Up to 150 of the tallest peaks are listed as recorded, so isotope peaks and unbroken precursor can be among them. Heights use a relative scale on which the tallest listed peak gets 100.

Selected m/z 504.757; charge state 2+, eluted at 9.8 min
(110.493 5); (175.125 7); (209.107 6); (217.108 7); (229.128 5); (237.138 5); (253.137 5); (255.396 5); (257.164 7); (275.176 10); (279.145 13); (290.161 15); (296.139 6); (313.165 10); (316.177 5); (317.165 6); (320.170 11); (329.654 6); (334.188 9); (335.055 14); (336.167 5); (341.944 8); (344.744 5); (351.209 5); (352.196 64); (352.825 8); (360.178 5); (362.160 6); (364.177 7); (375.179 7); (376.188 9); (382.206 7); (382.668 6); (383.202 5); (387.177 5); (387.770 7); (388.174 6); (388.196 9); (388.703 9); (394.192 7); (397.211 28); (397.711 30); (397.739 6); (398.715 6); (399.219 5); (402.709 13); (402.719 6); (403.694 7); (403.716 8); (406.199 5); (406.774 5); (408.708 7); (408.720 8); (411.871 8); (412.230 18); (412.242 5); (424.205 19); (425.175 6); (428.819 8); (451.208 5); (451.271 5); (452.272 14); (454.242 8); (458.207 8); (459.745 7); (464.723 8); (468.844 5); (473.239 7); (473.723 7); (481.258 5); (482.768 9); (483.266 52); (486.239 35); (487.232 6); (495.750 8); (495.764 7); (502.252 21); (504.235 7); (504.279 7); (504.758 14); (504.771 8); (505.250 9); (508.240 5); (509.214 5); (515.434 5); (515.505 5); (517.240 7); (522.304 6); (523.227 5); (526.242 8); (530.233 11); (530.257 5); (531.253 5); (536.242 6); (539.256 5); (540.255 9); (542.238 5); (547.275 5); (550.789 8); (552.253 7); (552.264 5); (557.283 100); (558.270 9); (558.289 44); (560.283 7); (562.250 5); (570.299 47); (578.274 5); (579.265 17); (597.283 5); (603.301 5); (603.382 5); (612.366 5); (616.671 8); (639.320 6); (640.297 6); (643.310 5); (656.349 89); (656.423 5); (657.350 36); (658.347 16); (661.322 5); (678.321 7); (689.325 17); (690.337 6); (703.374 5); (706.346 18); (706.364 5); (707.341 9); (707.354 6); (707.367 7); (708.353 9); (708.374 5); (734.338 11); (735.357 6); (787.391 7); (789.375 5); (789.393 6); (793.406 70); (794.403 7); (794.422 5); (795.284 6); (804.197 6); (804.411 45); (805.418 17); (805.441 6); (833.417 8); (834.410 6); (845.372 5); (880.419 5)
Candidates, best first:
#1 [Carbamidomethyl]-FPHSAHQK [85%]
PTMs: carbamidomethylation on the N-terminus
Elemental formula: C45H65N15O12
Intensity explained: 18%
Backbone bonds with an ion: 5 of 7
Protein match: Large ribosomal subunit protein eL14 (RPL14, P50914)
Order taken from the database: P2-H3, Q7-K8
Peak identities:
* 483.266 = y4
* 570.299 = y5
* 804.411 = y7
* 412.230 = y3
* 706.346 = a6
* 805.418 = y7 isotope
* 579.265 = b5-H2O
* 504.758 = precursor^2
* 402.709 = y7^2
* 734.338 = b6
* 495.750 = precursor-H2O^2
* 526.242 = b4
* 394.192 = y7-NH3^2
* 787.391 = y7-NH3
* 707.354 = a6 isotope
* 690.337 = y6-NH3
* 597.283 = b5
* 845.372 = b7-NH3

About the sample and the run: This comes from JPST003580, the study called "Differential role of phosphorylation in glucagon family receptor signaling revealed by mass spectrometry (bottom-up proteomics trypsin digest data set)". Species: Homo sapiens. The sample: strain: FreeStyle 293-F; material: cells; treatment: vehicle (DMSO); time: 10 min. The protease here was trypsin.